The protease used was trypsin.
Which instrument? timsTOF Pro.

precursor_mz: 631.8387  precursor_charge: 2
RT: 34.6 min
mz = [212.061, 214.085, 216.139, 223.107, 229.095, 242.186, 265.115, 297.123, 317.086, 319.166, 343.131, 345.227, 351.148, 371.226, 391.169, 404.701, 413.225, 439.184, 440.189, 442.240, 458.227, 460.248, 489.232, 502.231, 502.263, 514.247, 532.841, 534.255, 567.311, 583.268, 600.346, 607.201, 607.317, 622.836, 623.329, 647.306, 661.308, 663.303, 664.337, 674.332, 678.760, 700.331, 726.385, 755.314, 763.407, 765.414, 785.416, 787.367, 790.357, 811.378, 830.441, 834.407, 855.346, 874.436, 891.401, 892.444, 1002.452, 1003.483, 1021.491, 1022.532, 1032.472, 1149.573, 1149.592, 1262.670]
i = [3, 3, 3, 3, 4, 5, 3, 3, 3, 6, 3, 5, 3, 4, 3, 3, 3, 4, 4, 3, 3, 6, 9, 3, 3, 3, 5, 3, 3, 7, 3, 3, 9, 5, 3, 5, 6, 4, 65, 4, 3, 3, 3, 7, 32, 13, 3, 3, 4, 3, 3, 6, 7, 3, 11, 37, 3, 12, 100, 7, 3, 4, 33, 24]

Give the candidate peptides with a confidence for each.
LKEEVGFDAVR
Probability: 0.99
Close rivals: none close

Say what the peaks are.
242.19  b2
345.23  y3
371.23  b3
442.24  y4-H2O
460.25  y4
607.32  y5
622.84  prec-H2O++
623.33  prec-NH3++
647.31  y6-NH3
664.34  y6
763.41  y7
785.42  b7-H2O
874.44  y8-H2O
892.44  y8
1003.48  y9-H2O
1021.49  y9
1149.59  y10
1262.67  prec

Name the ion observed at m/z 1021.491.
The m/z 1021.491 peak is y9, meaning the last 9 residues (EEVGFDAVR), charge 1+.

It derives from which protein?
Pendrin (slc26a4, A0A6P6LXK7, Carassius auratus), residues 562 to 572.

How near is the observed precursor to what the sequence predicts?
Expected m/z 631.8406; deviation -3.0 ppm.

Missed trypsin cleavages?
Missed sites: 1, after K2.